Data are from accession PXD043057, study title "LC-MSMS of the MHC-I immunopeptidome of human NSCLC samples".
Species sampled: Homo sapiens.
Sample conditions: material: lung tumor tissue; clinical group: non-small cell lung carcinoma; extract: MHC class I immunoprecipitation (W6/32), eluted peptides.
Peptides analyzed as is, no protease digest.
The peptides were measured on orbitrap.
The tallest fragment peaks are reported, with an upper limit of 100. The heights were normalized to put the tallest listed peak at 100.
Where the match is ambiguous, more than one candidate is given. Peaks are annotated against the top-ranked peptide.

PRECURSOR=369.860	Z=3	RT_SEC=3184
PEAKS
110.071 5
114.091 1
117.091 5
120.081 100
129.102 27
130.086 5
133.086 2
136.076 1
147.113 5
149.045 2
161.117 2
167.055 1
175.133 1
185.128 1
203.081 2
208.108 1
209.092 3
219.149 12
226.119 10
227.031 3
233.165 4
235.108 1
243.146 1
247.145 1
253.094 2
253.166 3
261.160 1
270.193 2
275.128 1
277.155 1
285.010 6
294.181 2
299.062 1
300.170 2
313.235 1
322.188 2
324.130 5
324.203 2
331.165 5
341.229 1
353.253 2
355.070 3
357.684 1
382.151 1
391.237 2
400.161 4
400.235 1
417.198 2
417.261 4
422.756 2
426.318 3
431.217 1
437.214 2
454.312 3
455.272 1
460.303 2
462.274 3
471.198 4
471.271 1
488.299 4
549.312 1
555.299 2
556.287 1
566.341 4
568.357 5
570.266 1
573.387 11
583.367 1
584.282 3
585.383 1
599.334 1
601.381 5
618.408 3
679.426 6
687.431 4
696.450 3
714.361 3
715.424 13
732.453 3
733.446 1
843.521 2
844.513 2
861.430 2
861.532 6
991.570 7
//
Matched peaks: 147.113 [y1], 391.237 [y3], 462.274 [y4], 599.334 [y5], 300.170 [y5++], 714.361 [y6], 357.684 [y6++], 861.430 [y7], 431.217 [y7++], 247.145 [b2], 129.102 [y1-H2O], 130.086 [y1-NH3], 219.149 [a2], 322.188 [internal HAL], 324.130 [internal DHA], 400.161 [internal FDH], 437.214 [internal DHAL], 471.198 [internal FDHA], 110.071 [Imm-H], 120.081 [Imm-F]
Ranking: {"FVFDHALMK": "very high"}
Modified residues: none
Elemental formula: C53H78N12O12S
Bond coverage: 6 of 8
Source protein: Lathosterol oxidase (SC5D, O75845)
Protein positions: 56-64
Stretches of unproven order: F1-V2, L7-M8